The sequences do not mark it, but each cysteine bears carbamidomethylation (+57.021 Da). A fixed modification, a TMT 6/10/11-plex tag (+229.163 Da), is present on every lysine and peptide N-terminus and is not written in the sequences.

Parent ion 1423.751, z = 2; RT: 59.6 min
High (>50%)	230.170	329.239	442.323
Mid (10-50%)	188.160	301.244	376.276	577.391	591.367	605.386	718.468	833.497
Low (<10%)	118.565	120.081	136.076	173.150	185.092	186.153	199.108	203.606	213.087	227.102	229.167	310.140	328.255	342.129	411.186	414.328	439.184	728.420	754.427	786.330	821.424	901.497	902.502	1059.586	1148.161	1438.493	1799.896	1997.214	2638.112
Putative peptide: VLYLDPEFPPDETSLFYSQK
Confidence in the match: 99%
PTMs: only the fixed ones
Molecular formula: C129[13C]8H202N24[15N]2O39
Calculated mass: 2845.4832 Da
Intensity explained: 91%
From protein: Calpain-3 (Capn3, Q64691)
Assigned peaks:
376.28  y_1 +K
591.37  y_3 +SQ
754.43  y_4 +Y
901.50  y_5 +F
329.24  b_1 +V
442.32  b_2 +L
605.39  b_3 +Y
718.47  b_4 +L
833.50  b_5 +D
1059.59  b_7 +PE
301.24  a_1
414.33  a_2
577.39  a_3
185.09  internal DP-CO
199.11  internal PE-CO
213.09  internal DP
227.10  internal PE
310.14  internal PPD
342.13  internal DPE
439.18  internal PPDE
120.08  imm F
136.08  imm Y
230.17  cleaved tag
902.50  y_5 M+1

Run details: Biological source: Mus musculus. Recorded for this sample: strain: C57BL/6 background; material: tibialis anterior muscle; health: mixed: healthy and Duchenne muscular dystrophy models; time: 80 weeks of age; multiplexed genotypes: wild type, mdx, mdx52 (3 mice each); fraction: IEF fraction 10. Protease used: trypsin. Setup: Q Exactive, HCD.